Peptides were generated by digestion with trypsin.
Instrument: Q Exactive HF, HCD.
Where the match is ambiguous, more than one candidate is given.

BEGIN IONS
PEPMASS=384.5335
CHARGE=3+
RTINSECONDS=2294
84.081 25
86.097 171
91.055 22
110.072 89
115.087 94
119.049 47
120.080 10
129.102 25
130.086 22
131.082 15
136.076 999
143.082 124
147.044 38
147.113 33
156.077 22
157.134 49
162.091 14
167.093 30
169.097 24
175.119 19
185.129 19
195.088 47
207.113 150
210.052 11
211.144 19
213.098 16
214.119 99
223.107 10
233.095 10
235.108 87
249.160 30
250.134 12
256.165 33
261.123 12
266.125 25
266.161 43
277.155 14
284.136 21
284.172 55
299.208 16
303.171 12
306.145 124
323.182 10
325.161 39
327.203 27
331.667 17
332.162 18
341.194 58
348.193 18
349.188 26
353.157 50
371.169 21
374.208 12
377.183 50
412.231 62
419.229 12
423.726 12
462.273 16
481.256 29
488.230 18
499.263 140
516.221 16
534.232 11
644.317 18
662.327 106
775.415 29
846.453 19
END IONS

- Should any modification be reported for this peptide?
  Negative.

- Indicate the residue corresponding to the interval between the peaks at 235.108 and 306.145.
  The residue mass of alanine (A) is 71.037, which matches the gap of 71.037.

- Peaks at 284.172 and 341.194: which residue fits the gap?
  The spacing comes out at 57.022. That corresponds to glycine (G), residue mass 57.021.

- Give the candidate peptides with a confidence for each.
    YAAALYSAGHK	confident, 99%

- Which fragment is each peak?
  m/z 84.081: imm K-NH3
m/z 86.097: imm L/I
m/z 110.072: imm H
m/z 115.087: int AA-CO
m/z 129.102: y1-H2O
m/z 130.086: y1-NH3
m/z 136.076: imm Y
m/z 143.082: int AA
m/z 147.113: y1
m/z 157.134: int AL-CO
m/z 167.093: int GH-CO
m/z 185.129: int AL
m/z 195.088: int GH
m/z 207.113: a2
m/z 214.119: int AAA
m/z 235.108: b2
m/z 249.160: int LY-CO
m/z 250.134: y5 2+
m/z 256.165: int AAL
m/z 266.125: int AGH
m/z 266.161: y2-H2O
m/z 277.155: int LY
m/z 284.172: y2
m/z 306.145: b3
m/z 323.182: y3-H2O
m/z 327.203: int AAAL
m/z 331.667: y6 2+
m/z 341.194: y3
m/z 348.193: int ALY
m/z 349.188: a4
m/z 353.157: int SAGH
m/z 377.183: b4
m/z 412.231: y4
m/z 419.229: int AALY
m/z 423.726: y8 2+
m/z 481.256: y5-H2O
m/z 499.263: y5
m/z 644.317: y6-H2O
m/z 662.327: y6
m/z 775.415: y7
m/z 846.453: y8

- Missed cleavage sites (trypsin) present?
  Zero missed sites.